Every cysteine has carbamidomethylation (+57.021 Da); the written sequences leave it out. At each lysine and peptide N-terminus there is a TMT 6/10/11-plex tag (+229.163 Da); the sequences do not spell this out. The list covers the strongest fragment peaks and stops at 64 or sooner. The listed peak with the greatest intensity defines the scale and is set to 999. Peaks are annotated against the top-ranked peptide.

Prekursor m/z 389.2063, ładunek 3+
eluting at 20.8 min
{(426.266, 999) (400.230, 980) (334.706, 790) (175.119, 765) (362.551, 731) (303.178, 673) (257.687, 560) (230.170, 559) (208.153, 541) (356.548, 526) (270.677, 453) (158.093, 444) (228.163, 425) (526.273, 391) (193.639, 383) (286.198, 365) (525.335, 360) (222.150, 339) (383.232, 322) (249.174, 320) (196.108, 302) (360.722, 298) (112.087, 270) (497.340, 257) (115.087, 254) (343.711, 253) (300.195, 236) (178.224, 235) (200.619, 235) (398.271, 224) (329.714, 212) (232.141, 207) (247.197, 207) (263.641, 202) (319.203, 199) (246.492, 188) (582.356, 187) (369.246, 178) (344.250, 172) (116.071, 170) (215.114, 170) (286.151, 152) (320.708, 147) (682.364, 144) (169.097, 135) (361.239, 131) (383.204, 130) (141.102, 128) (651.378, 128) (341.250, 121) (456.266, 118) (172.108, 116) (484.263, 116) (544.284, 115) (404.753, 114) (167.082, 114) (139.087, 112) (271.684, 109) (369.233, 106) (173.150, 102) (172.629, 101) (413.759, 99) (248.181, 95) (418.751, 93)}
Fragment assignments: y1 = 175.12, y2 = 232.14, y3 = 303.18, y4 = 400.23, y4++ = 200.62, b1++ = 193.64, b2++ = 222.15, b3++ = 271.68, b4++ = 300.20, y1-NH3 = 158.09, y2-NH3 = 215.11, y3-NH3 = 286.15, y6-H3PO4 = 526.27, y6-H3PO4++ = 263.64, y8-H3PO4 = 682.36, b2-NH3 = 426.27, b3-NH3 = 525.34, b4-NH3 = 582.36, b5-H3PO4++ = 334.71, b6-H3PO4++ = 383.23, b7-H3PO4++ = 418.75, parent-H3PO4+++ = 356.55, parent-H2O+++ = 383.20, internal PA-CO = 141.10, internal PA = 169.10, immonium R-NH3 = 112.09, whole tag = 230.17
Top hit: RGVGS(+79.97)PAGR [0.99]
Modifications: phosphorylation on S5
Calculated monoisotopic mass: 1164.5968 Da
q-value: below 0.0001
Source protein: Histone-lysine N-methyltransferase NSD2 (Nsd2, Q8BVE8)
Taxon: Mus musculus
Precursor neutral mass: 1164.597 Da
Residues the ladder does not order: none

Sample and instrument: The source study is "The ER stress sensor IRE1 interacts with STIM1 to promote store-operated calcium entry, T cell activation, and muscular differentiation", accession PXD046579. The sample was taken from Mus musculus. Enzyme used for proteolysis: trypsin. Instrument and fragmentation method: Orbitrap Fusion Lumos, HCD.